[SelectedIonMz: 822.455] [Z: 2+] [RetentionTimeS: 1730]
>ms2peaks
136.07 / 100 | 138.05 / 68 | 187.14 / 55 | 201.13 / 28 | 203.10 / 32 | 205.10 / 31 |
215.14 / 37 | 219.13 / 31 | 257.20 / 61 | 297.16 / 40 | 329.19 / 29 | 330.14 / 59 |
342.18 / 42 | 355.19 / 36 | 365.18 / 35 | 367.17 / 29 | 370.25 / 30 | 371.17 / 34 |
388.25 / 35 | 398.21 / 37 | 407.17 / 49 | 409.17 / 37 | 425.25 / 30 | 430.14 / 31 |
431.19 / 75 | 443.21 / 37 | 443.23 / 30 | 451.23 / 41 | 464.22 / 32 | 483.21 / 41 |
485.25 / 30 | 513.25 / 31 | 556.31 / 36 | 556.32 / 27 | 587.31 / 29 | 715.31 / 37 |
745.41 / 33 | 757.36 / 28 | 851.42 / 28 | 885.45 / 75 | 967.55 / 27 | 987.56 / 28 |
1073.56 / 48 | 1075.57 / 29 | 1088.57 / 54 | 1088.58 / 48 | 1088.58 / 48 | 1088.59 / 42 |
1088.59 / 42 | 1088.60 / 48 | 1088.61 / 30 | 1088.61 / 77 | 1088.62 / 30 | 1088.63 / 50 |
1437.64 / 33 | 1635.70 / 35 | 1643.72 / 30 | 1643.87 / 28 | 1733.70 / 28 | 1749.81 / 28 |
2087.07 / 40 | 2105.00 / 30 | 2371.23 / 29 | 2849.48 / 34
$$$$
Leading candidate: LTNNITLEDLEQLK
Assignment confidence: almost certain, 99%
Close rivals: none
Theoretical neutral mass: 1642.8778 Da
Share of listed intensity explained: 17%
Bond coverage: 7 of 13
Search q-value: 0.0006
Taxon: Homo sapiens
Measured neutral mass: 1642.895 Da
Order not fixed by the main ion series: L1-T2, L7-E8, D9-E11, Q12-K14
Marked peaks:
- 187.14: a2+
- 1088.58: y9+
- 215.14: b2+
- 556.31: b5+
- 388.25: y3+
- 745.41: y6+
- 443.23: b4+
- 485.25: y8-H2O++
- 370.25: y3-H2O+
- 329.19: b3+
- 987.56: y8+
- 757.36: y13-NH3++

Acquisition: Derived from Homo sapiens. Recorded for this sample: run type: fraction series; strain: IHW09060; material: HLA-homozygous B lymphoblastoid cells; medium: RPMI with 15% fetal bovine serum and sodium pyruvate; extract: HLA-DQ-bound peptides (SPVL3 antibody affinity eluate); fraction: RP-HPLC fraction 24. Protease digestion: not performed. The peptides were measured on TripleTOF 5600.